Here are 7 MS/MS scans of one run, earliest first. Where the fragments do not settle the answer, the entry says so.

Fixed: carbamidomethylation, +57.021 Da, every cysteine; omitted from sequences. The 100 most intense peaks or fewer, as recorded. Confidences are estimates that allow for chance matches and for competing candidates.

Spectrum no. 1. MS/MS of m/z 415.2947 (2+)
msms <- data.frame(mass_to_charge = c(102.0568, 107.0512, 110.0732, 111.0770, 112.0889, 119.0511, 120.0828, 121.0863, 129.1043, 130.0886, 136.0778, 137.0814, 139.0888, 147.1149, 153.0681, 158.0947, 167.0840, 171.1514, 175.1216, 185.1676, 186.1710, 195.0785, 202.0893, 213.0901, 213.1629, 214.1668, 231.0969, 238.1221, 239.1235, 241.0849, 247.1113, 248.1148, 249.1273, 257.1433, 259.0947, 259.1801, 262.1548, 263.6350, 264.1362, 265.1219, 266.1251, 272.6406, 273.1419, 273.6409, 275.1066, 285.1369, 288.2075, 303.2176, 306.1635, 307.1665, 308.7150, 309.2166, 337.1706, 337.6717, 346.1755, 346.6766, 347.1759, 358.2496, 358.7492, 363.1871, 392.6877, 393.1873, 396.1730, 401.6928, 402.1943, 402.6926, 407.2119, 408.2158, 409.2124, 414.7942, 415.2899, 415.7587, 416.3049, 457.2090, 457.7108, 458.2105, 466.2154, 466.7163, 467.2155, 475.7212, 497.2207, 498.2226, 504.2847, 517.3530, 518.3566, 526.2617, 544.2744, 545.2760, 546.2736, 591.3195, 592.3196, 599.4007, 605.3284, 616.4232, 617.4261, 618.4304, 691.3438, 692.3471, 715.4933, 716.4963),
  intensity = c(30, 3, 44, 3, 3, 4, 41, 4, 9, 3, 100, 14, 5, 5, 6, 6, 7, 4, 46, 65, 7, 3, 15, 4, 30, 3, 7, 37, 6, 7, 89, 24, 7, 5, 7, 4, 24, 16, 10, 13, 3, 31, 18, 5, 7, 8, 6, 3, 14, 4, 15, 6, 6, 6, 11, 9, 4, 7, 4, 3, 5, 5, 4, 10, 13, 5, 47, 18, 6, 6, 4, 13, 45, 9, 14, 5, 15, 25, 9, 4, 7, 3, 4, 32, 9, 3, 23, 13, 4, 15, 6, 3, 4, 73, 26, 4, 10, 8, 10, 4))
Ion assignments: 175.1216 -> y1 +R | 303.2176 -> y2 +K | 517.3530 -> y4 +TL | 259.1801 -> y4++ | 616.4232 -> y5 +V | 308.7150 -> y5++ | 715.4933 -> y6 +V | 358.2496 -> y6++ | 213.1629 -> b2 +LV | 158.0947 -> y1-NH3 | 599.4007 -> y5-NH3 | 185.1676 -> a2 | 414.7942 -> precursor++ | 112.0889 -> Imm-R-NH3 | 186.1710 -> a2 13C | 214.1668 -> b2 13C | 309.2166 -> y5++ 13C | 358.7492 -> y6++ 13C | 518.3566 -> y4 13C | 617.4261 -> y5 13C | 618.4304 -> y5 13C2 | 716.4963 -> y6 13C
What it could be:
#1 LVVTLKR as its M+1 isotope (prob. 95%)
Calculated mass: 827.5593 Da
Share of listed intensity explained: 26%
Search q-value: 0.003
Source protein: Large ribosomal subunit protein uL30 (rpmD, A0A1D2L5G8)
Position in protein: 5-11

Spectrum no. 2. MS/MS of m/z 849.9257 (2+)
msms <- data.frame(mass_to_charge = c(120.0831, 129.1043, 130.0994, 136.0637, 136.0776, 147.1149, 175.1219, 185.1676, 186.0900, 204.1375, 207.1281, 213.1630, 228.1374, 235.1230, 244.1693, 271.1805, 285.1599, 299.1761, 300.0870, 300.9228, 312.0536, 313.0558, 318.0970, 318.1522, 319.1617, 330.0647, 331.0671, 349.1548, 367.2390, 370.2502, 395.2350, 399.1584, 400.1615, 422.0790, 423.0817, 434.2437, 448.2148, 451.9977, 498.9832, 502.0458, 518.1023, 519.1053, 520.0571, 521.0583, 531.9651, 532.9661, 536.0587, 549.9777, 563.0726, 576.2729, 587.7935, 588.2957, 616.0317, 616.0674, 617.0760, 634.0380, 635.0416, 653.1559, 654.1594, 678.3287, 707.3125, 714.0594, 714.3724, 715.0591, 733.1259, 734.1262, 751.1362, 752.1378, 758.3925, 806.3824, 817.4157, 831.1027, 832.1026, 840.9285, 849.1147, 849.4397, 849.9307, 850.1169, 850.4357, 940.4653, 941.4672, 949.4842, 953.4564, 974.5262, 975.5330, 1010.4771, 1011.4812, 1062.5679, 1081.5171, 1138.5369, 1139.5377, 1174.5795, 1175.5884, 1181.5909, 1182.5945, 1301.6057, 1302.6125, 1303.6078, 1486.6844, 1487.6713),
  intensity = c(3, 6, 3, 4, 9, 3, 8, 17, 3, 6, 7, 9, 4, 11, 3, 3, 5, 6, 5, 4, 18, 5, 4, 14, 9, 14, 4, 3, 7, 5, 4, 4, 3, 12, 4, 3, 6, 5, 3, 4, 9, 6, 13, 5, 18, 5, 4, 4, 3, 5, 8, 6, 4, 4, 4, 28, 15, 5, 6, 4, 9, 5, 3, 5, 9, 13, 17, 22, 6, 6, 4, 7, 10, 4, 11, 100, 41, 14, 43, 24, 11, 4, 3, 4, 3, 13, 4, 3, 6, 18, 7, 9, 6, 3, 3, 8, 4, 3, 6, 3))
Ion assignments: 147.1149 -> y1 +K | 204.1375 -> y2 +G | 448.2148 -> y4 +EN[Deamidated] | 576.2729 -> y5 +Q | 707.3125 -> y6 +M | 806.3824 -> y7 +V | 953.4564 -> y8 +F | 1010.4771 -> y9 +G | 1081.5171 -> y10 +A | 1138.5369 -> y11 +G | 1301.6057 -> y12 +Y | 1486.6844 -> y15 +GGA | 213.1630 -> b2 +VL | 129.1043 -> y1-H2O | 974.5262 -> b11-H2O | 185.1676 -> a2 | 840.9285 -> precursor-H2O++ | 849.9307 -> precursor++ | 186.0900 -> int(GGA) | 228.1374 -> int(LGG) | 299.1761 -> int(LGGA) | 349.1548 -> int(GGAY) | 120.0831 -> Imm-F | 136.0776 -> Imm-Y | 850.4357 -> precursor++ 13C | 975.5330 -> b11-H2O 13C | 1011.4812 -> y9 13C | 1139.5377 -> y11 13C | 1302.6125 -> y12 13C | 1303.6078 -> y12 13C2
What it could be:
#1 VLGGAYGAGFVMQEN[Deamidated]GK (prob. 99%)
Calculated mass: 1697.8083 Da
Error: +16.8 ppm
Share of listed intensity explained: 30%
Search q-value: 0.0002

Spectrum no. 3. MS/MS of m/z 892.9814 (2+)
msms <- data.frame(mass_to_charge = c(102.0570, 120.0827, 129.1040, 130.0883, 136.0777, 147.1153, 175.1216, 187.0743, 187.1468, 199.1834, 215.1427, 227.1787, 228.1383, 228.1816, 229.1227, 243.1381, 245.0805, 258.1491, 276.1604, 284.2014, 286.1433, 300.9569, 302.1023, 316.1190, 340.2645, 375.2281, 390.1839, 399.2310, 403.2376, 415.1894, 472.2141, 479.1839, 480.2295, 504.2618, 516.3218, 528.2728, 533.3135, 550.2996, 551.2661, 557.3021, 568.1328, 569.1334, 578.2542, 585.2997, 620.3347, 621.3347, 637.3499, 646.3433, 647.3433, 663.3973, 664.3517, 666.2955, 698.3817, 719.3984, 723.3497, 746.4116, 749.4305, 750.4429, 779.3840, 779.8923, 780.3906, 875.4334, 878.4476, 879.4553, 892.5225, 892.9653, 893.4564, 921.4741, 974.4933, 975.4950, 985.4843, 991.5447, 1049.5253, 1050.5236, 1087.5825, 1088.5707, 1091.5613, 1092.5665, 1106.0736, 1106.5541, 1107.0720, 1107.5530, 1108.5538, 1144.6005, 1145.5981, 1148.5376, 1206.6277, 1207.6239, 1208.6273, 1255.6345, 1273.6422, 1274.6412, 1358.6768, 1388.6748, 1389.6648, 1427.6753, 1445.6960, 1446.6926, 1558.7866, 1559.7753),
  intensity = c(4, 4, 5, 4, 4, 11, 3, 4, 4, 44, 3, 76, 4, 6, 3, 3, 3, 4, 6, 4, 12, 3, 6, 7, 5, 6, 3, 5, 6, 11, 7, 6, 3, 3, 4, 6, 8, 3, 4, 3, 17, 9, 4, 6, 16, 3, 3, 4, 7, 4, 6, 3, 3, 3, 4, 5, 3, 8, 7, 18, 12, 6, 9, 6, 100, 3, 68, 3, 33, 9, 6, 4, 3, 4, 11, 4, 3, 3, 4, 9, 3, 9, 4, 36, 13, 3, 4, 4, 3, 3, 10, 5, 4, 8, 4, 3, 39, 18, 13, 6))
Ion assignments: 147.1153 -> y1 +K | 276.1604 -> y2 +E | 375.2281 -> y3 +V | 620.3347 -> y6 +SGT | 719.3984 -> y7 +V | 974.4933 -> y10 +N[Ammonia-loss]GT | 1087.5825 -> y11 +I | 1144.6005 -> y12 +G | 1273.6422 -> y13 +E | 1388.6748 -> y14 +D | 1445.6960 -> y15 +G | 723.3497 -> y15++ | 1558.7866 -> y16 +I | 779.8923 -> y16++ | 227.1787 -> b2 +IL | 340.2645 -> b3 +I | 698.3817 -> b7 | 129.1040 -> y1-H2O | 130.0883 -> y1-NH3 | 258.1491 -> y2-H2O | 1255.6345 -> y13-H2O | 1427.6753 -> y15-H2O | 1049.5253 -> b11-NH3 | 199.1834 -> a2 | 187.0743 -> int(EG) | 229.1227 -> int(VE) | 245.0805 -> int(DE) | 284.2014 -> int(LIG) | 286.1433 -> int(IGD) | 302.1023 -> int(GDE) | 399.2310 -> int(LIGD) | 415.1894 -> int(IGDE) | 102.0570 -> Imm-E | 228.1816 -> b2 13C | 621.3347 -> y6 13C | 780.3906 -> y16++ 13C | 975.4950 -> y10 13C | 1145.5981 -> y12 13C | 1274.6412 -> y13 13C | 1446.6926 -> y15 13C
What it could be:
#1 ILIGDEGIN[Ammonia-loss]GTVSGTVEK (prob. 70%)

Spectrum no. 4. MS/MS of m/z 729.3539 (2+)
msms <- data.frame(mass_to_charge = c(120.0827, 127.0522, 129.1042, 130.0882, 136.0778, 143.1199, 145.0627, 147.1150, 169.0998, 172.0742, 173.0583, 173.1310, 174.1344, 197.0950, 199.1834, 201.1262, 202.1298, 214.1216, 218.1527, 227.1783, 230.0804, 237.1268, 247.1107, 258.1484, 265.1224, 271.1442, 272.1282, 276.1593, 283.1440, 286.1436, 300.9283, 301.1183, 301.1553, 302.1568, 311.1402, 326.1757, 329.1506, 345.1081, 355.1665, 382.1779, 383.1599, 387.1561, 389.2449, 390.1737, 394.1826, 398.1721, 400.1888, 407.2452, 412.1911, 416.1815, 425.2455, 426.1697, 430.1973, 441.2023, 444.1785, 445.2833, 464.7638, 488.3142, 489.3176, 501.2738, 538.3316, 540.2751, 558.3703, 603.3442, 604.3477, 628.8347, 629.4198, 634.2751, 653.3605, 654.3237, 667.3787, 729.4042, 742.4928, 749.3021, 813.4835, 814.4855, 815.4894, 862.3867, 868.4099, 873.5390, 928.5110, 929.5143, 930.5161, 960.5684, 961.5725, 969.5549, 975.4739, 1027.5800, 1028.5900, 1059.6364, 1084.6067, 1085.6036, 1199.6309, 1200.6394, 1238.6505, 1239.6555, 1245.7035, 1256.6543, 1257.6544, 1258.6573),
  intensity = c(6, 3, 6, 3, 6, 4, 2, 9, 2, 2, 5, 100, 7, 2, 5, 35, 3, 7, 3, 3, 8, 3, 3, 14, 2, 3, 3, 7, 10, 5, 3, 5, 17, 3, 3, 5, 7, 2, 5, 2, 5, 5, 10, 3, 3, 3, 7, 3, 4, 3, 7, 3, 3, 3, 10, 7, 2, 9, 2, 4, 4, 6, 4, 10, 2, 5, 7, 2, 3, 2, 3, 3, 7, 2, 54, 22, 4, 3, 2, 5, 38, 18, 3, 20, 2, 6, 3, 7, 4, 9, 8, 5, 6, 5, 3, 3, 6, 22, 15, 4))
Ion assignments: 147.1150 -> y1 +K | 218.1527 -> y2 +A | 634.2751 -> y6 | 749.3021 -> y7 +D | 862.3867 -> y8 +L | 975.4739 -> y9 +L | 265.1224 -> b2 +YT | 412.1911 -> b3 +F | 129.1042 -> y1-H2O | 130.0882 -> y1-NH3 | 201.1262 -> y2-NH3 | 430.1973 -> y4-H2O | 247.1107 -> b2-H2O | 394.1826 -> b3-H2O | 237.1268 -> a2 | 120.0827 -> Imm-F | 136.0778 -> Imm-Y | 202.1298 -> y2-NH3 13C
What it could be:
#1 YTFALLDGEDN[Deamidated]AK (prob. 75%)

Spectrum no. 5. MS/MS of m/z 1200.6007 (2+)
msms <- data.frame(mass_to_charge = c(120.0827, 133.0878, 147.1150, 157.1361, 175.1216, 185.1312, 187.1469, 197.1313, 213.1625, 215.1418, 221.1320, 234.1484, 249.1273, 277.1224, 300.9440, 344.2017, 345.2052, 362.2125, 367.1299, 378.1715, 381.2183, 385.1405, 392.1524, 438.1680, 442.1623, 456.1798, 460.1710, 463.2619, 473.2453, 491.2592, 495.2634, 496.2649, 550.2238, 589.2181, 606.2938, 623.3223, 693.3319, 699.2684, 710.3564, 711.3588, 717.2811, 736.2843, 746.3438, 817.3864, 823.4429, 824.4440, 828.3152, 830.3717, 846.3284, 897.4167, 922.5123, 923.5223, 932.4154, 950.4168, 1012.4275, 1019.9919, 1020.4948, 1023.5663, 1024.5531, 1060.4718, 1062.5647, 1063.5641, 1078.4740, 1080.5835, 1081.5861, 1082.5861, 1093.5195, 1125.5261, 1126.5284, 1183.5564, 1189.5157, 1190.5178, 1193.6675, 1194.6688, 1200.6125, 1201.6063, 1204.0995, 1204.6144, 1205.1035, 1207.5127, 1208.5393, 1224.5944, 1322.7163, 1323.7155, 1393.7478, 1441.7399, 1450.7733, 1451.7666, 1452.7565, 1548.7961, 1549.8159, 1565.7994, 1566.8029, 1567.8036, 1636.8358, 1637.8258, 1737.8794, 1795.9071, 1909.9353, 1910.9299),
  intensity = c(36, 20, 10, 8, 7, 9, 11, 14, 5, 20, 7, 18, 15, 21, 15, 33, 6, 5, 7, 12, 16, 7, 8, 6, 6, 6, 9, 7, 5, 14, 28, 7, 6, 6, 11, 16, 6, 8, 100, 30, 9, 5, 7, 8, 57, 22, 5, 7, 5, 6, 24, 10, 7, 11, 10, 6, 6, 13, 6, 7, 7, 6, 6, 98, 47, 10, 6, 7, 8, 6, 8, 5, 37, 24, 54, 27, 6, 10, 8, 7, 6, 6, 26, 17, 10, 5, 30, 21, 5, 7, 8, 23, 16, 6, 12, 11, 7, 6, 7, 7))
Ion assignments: 147.1150 -> y1 +K | 234.1484 -> y2 +S | 381.2183 -> y3 +F | 495.2634 -> y4 +N | 623.3223 -> y5 +Q | 710.3564 -> y6 +S | 823.4429 -> y7 +I | 922.5123 -> y8 +V | 1023.5663 -> y9 +T | 1080.5835 -> y10 +G | 1193.6675 -> y11 +I | 1322.7163 -> y12 +E | 1393.7478 -> y13 +A | 1450.7733 -> y14 +G | 1565.7994 -> y15 +D | 1636.8358 -> y16 +A | 1737.8794 -> y17 +T | 1909.9353 -> y19 +N[Deamidated]G | 1019.9919 -> y20++ +E | 1093.5195 -> y21++ +F | 215.1418 -> b2 +IT | 362.2125 -> b3 +F | 491.2592 -> b4 +E | 950.4168 -> b9 | 1078.4740 -> b11 +GA | 606.2938 -> y5-NH3 | 693.3319 -> y6-NH3 | 1062.5647 -> y10-H2O | 197.1313 -> b2-H2O | 344.2017 -> b3-H2O | 473.2453 -> b4-H2O | 746.3438 -> b7-H2O | 817.3864 -> b8-H2O | 932.4154 -> b9-H2O | 1060.4718 -> b11-H2O | 1189.5157 -> b12-H2O | 187.1469 -> a2 | 463.2619 -> a4 | 213.1625 -> int(VI) | 221.1320 -> int(TF-CO) | 249.1273 -> int(TF) | 277.1224 -> int(FE) | 378.1715 -> int(TFE) | 392.1524 -> int(FEN[Deamidated]) | 120.0827 -> Imm-F | 345.2052 -> b3-H2O 13C | 496.2649 -> y4 13C | 711.3588 -> y6 13C | 824.4440 -> y7 13C | 923.5223 -> y8 13C | 1020.4948 -> y20++ 13C | 1063.5641 -> y10-H2O 13C | 1081.5861 -> y10 13C | 1082.5861 -> y10 13C2 | 1190.5178 -> b12-H2O 13C | 1194.6688 -> y11 13C | 1323.7155 -> y12 13C | 1451.7666 -> y14 13C | 1566.8029 -> y15 13C | 1567.8036 -> y15 13C2 | 1637.8258 -> y16 13C | 1910.9299 -> y19 13C
What it could be:
#1 ITFEN[Deamidated]GTADGAEIGTVISQNFSK (prob. 90%)
Calculated mass: 2399.1492 Da
Error: +15.7 ppm
Share of listed intensity explained: 76%
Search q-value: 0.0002

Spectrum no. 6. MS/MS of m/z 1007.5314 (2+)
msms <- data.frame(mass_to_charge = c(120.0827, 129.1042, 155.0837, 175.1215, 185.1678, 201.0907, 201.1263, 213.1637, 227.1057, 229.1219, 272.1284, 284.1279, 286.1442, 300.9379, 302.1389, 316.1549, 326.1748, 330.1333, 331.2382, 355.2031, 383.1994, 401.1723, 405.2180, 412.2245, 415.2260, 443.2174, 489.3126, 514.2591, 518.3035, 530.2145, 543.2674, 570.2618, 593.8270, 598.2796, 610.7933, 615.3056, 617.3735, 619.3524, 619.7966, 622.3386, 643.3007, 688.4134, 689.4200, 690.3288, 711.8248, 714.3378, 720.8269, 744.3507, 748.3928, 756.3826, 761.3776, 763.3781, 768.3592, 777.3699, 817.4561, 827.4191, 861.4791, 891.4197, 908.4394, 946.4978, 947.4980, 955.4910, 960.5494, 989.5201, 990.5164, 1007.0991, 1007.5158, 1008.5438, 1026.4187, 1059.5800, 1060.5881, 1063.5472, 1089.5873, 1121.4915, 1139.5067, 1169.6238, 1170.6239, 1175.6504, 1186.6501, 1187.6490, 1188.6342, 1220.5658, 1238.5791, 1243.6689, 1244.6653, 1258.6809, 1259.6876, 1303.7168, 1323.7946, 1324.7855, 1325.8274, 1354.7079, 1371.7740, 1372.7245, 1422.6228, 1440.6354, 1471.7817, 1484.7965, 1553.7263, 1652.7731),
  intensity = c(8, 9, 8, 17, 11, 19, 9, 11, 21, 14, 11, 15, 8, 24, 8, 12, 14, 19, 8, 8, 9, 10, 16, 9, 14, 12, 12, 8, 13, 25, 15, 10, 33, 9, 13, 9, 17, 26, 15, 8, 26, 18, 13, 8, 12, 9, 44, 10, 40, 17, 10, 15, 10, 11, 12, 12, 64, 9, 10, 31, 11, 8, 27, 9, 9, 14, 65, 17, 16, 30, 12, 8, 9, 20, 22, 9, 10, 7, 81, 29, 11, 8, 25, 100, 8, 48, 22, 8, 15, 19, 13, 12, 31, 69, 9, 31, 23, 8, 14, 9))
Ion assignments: 331.2382 -> y3 +AIK | 489.3126 -> y5 +SA | 617.3735 -> y7 +GA | 688.4134 -> y8 +A | 817.4561 -> y9 +E | 946.4978 -> y10 +E | 1059.5800 -> y11 +L | 1258.6809 -> y13 +AQ | 1371.7740 -> y14 +L | 201.0907 -> b2 +AE | 272.1284 -> b3 +A | 401.1723 -> b4 +E | 530.2145 -> b5 +E | 643.3007 -> b6 +I | 756.3826 -> b7 +L | 827.4191 -> b8 +A | 955.4910 -> b9 +Q | 129.1042 -> y1-H2O | 1169.6238 -> y12-H2O | 1170.6239 -> y12-NH3 | 615.3056 -> a6 | 330.1333 -> int(EAE) | 443.2174 -> int(AEEI) | 689.4200 -> y8 13C | 947.4980 -> y10 13C | 1060.5881 -> y11 13C | 1259.6876 -> y13 13C
What it could be:
#1 AEAEEILAQLEEAGASAAIK (prob. 75%)

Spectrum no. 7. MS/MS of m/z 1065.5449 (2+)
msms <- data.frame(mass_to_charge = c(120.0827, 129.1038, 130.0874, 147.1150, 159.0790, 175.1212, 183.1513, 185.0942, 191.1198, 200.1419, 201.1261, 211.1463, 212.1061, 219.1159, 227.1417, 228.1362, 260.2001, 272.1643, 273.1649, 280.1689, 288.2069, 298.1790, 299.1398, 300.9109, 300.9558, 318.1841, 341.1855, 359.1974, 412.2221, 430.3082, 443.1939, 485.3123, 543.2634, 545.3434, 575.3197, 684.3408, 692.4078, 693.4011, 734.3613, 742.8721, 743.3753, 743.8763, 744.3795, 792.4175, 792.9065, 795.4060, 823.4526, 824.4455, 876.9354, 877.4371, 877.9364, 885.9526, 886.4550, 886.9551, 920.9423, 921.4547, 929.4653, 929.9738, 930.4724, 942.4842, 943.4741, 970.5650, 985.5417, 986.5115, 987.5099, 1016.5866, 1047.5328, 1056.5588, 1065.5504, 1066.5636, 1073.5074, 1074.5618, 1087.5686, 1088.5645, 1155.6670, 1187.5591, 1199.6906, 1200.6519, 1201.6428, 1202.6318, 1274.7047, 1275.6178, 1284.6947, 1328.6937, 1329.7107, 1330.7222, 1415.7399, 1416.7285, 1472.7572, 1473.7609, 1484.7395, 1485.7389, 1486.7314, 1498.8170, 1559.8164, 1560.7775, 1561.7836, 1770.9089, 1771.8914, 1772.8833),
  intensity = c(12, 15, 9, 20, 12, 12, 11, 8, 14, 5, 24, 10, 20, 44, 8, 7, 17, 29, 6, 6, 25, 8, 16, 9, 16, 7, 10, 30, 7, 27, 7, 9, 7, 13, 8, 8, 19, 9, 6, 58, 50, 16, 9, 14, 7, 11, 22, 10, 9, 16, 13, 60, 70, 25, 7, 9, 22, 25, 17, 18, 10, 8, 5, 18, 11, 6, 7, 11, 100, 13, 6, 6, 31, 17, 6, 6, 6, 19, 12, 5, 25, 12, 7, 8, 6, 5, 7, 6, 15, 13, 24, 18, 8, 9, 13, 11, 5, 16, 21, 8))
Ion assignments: 147.1150 -> y1 +K | 260.2001 -> y2 +L | 430.3082 -> y4 +GL | 545.3434 -> y5 +D | 692.4078 -> y6 +F | 823.4526 -> y7 +M | 986.5115 -> y8 +Y | 1087.5686 -> y9 +T | 1200.6519 -> y10 +L | 1328.6937 -> y11 +Q | 1415.7399 -> y12 +S | 1472.7572 -> y13 +G | 1559.8164 -> y14 +S | 1770.9089 -> y16 +PN | 885.9526 -> y16++ | 929.4653 -> y17++ +S | 159.0790 -> b2 +SA | 272.1643 -> b3 +I | 359.1974 -> b4 +S | 129.1038 -> y1-H2O | 130.0874 -> y1-NH3 | 876.9354 -> y16-H2O++ | 877.4371 -> y16-NH3++ | 341.1855 -> b4-H2O | 280.1689 -> int(ISP-H2O) | 298.1790 -> int(ISP) | 299.1398 -> int(SPN) | 412.2221 -> int(ISPN) | 443.1939 -> int(PNSGS) | 120.0827 -> Imm-F | 273.1649 -> b3 13C | 877.9364 -> y16-NH3++ 13C | 886.4550 -> y16++ 13C | 886.9551 -> y16++ 13C2 | 929.9738 -> y17++ 13C | 930.4724 -> y17++ 13C2 | 987.5099 -> y8 13C | 1088.5645 -> y9 13C | 1473.7609 -> y13 13C
What it could be:
#1 SAISPNSGSQLTYMFDGLLK as its M+1 isotope (prob. 90%)
Calculated mass: 2128.0511 Da
Share of listed intensity explained: 46%

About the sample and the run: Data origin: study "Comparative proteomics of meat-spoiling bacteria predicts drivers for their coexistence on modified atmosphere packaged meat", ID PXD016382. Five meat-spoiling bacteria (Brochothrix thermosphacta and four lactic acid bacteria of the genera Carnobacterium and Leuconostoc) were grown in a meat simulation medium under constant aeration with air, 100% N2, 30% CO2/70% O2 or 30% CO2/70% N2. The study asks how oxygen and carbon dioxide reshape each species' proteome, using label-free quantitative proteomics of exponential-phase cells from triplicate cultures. Sample conditions: material: bacterial cells; medium: meat simulation medium; time: exponential growth phase. enzyme=trypsin. For these measurements the instrument was Q Exactive HF-X and fragmentation was done by HCD.